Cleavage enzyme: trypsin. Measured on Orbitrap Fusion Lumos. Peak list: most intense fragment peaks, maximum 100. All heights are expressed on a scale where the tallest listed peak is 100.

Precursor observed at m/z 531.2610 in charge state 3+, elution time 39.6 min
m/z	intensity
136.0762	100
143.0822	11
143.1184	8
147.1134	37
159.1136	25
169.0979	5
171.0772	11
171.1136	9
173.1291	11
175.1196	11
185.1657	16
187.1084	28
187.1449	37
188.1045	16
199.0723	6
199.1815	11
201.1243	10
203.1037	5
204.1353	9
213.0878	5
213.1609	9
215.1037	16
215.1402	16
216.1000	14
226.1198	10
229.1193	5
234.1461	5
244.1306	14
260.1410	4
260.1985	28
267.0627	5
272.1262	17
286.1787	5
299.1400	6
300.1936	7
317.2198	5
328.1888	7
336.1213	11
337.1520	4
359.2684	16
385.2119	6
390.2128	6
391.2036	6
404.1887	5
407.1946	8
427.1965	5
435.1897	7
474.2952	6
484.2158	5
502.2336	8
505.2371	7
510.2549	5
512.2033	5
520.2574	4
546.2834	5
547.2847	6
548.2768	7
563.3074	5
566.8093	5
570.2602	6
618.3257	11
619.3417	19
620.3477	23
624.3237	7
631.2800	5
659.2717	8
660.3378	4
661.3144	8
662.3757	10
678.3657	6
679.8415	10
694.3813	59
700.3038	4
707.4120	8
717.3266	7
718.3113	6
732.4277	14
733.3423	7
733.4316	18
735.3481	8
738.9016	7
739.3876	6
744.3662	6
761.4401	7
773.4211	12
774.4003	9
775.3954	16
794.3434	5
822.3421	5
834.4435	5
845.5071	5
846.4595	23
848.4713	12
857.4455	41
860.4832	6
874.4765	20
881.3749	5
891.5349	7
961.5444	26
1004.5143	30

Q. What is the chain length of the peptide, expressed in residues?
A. It contains 13 residues.

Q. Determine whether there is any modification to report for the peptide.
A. No.

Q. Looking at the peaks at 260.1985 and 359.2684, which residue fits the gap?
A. Observed 99.0699, residue mass 99.0684, matched to valine (V).

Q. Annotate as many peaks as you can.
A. immonium Y = 136.08, y(1) = 147.11, b(2)-H2O = 199.07, y(2) = 260.20, int GDV = 272.13, int DVL = 328.19, int YGD = 336.12, y(3) = 359.27, int GDVL = 385.21, int NKF = 390.21, int YGDV = 435.19, y(4) = 474.30, y(9)++ = 566.81, b(5)-H2O = 570.26, y(11)-NH3++ = 679.84, y(6) = 694.38, b(6)-H2O = 717.33, b(6)-NH3 = 718.31, y(7) = 857.45, b(7)-NH3 = 881.37, y(8) = 1004.51

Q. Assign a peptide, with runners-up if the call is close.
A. DTENKFYYGDVLK (prob. 0.99)

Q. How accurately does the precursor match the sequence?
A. From the calculated m/z, 531.2595, an error of +2.9 ppm follows.

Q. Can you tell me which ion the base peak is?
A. That's immonium Y at m/z 136.0762, in other words the immonium ion of tyrosine.